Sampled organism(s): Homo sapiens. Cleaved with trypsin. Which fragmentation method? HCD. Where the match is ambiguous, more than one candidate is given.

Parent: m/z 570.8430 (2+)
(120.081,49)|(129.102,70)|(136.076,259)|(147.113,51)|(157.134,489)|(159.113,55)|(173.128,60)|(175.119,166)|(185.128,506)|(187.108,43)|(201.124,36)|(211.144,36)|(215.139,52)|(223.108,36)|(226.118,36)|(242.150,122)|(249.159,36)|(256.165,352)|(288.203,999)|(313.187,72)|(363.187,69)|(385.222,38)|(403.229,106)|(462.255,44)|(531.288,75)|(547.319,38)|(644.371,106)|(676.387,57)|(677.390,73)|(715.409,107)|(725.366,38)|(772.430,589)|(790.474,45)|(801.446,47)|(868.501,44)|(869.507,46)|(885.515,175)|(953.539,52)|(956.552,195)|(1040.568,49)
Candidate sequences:
  ALALGALQN(deam)IR (0.99)
PTMs: deamidation on N9
Molecular formula: C50H89N15O15
Calculated monoisotopic mass: 1139.6663 Da
Precursor mass error: +4.5 ppm
Share of listed intensity explained: 74%
Backbone bonds with an ion: 9 of 10
Protein match: Collagen alpha-1(XII) chain (COL12A1, Q99715)
Protein positions: 2385-2395
Organism: Homo sapiens
Order not fixed by the main ion series: A1-L2
Annotation:
288.203	y2
772.430	y7
185.128	b2
157.134	a2
256.165	b3
956.552	y9
885.515	y8
175.119	y1
242.150	LQ internal
715.409	y6
403.229	y3
644.371	y5
531.288	y4
313.187	ALQ internal
385.222	y3-H2O